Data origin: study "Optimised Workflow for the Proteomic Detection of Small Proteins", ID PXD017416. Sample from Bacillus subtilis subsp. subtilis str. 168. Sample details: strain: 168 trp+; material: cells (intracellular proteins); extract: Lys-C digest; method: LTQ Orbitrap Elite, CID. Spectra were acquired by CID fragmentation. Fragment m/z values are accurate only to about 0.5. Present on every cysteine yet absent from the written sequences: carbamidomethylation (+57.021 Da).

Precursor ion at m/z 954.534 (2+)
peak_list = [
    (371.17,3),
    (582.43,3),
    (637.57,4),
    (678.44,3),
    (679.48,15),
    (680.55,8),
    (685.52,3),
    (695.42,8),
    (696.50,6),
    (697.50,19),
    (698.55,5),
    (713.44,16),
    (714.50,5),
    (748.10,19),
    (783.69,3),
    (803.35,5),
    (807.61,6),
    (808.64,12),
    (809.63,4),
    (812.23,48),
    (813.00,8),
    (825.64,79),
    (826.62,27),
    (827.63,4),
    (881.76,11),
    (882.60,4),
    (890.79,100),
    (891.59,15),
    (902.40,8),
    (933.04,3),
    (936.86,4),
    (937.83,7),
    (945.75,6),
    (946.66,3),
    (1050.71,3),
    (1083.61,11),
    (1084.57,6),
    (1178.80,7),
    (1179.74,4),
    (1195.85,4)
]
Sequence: GIDLSQVPTGDPLGRVRK
Chance of being right: 90%
Mods: none | Formula: C82H142N26O26 | Theoretical neutral mass: 1907.0589 Da | Cleavages seen: 4 of 17 | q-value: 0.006
Fragment assignments: {"371.17": "a(4)", "685.52": "a(7)", "695.42": "b(7)-H2O", "713.44": "b(7)", "714.50": "b(7) M+1", "807.61": "y(7)-H2O", "808.64": "y(7)-NH3", "809.63": "y(7)-NH3 M+1", "812.23": "y(15) 2+", "825.64": "y(7)", "826.62": "y(7) M+1", "881.76": "b(17) 2+", "945.75": "p-H2O 2+", "1083.61": "b(11)", "1084.57": "b(11) M+1", "1178.80": "y(11)-NH3", "1179.74": "y(11)-NH3 M+1", "1195.85": "y(11)"}